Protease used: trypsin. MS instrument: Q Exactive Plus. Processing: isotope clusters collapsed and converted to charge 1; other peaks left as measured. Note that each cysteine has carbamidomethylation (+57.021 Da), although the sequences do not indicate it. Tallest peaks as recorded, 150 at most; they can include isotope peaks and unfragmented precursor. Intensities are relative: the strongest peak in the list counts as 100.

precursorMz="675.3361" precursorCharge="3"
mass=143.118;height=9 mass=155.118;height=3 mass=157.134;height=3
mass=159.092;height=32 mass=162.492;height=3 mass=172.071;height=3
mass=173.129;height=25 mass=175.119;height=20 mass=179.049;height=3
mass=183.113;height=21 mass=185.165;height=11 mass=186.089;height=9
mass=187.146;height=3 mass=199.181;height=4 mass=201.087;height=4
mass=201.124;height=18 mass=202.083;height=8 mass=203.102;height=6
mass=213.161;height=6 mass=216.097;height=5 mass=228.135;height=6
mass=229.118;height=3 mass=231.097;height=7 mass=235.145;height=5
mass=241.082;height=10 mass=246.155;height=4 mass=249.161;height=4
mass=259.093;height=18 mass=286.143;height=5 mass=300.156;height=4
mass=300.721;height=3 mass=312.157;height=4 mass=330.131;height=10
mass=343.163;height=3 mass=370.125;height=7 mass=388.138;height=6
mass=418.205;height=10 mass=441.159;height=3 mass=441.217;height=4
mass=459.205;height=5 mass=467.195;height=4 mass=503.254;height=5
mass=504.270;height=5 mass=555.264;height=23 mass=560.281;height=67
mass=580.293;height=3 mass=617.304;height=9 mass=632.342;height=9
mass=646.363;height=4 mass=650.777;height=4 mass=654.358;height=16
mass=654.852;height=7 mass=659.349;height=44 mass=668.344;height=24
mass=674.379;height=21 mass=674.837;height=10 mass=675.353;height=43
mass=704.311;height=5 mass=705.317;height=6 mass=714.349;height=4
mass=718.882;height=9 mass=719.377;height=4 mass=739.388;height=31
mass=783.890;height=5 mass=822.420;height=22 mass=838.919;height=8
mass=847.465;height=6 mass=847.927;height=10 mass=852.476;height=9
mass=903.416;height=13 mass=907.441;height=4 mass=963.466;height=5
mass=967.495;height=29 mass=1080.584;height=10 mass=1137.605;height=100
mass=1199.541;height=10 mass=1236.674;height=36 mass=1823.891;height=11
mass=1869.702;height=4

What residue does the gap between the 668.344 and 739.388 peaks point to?
The residue matching the gap of 71.044 is alanine (A), residue mass 71.037.

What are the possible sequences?
VTEEEEAVGLDLALHNER (0.99)

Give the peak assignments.
173.13: a2 | 175.12: y1 | 183.11: b2-18 | 201.09: internal-EA | 201.12: b2 | 203.10: internal-TE-28 | 228.14: internal-AVG | 229.12: internal-LD | 231.10: internal-TE | 241.08: internal-EE-18 | 259.09: internal-EE | 286.14: internal-GLD | 300.16: internal-EAV | 312.16: b3-18 | 330.13: internal-EEA | 370.13: internal-EEE-18 | 388.14: internal-EEE | 418.21: y3 | 459.21: b4 | 555.26: y4 | 654.36: y12^2 | 654.85: y12^2+i | 668.34: y5 | 718.88: y13^2 | 719.38: y13^2+i | 739.39: y6 | 838.92: y15-18^2 | 847.93: y15^2 | 852.48: y7 | 967.50: y8 | 1080.58: y9 | 1137.61: y10 | 1236.67: y11 | 1823.89: y16

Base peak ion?
m/z 1137.605 is identified as y10, representing the last 10 residues (GLDLALHNER), charge 1+.

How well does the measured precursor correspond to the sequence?
The deviation from the calculated m/z of 675.3359 is +0.3 ppm.

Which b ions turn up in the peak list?
b2 and b4.